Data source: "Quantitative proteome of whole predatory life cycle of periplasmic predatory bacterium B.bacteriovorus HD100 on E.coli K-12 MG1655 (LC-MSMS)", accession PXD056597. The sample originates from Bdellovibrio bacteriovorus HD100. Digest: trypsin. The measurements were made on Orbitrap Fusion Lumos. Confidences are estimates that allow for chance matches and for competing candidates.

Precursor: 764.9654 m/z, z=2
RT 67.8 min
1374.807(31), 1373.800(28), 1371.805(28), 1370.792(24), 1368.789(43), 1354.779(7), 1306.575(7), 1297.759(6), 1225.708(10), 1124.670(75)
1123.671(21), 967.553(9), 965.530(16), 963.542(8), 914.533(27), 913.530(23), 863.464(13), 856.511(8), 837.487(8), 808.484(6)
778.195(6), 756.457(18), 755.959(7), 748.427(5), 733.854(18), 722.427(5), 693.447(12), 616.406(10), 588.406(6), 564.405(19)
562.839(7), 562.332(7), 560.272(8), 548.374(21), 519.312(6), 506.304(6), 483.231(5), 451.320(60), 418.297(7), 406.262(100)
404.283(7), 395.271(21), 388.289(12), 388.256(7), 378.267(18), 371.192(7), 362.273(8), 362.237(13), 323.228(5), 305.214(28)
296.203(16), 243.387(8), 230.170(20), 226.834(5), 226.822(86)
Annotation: whole tag 305.214, a1 378.267, b1 406.262, y1 451.320, int. PLGYE 560.272, y7 2+ 562.332, y2 564.405, a3 588.406, b3 616.406, y3 693.447, prec-H2O 2+ 755.959, prec-NH3 2+ 756.457, y4 856.511, y5 913.530, y5 isotope 914.533, b6 965.530, y7 1123.671
Proposed sequence: (tmtpro)-TPLGYELK(tmtpro)
Certainty: 99%
Modifications: a TMTpro tag on the N-terminus and a TMTpro tag on K8; Molecular formula: C59[13C]14H119N11[15N]4O19; Matched intensity: 39%; Bond coverage: 6 of 7; From protein: Purine nucleoside phosphorylase (Bd3792, Q6MGX7); Protein positions: 6-13; Protein's organism: Bdellovibrio bacteriovorus; Stretches of unproven order: P2-L3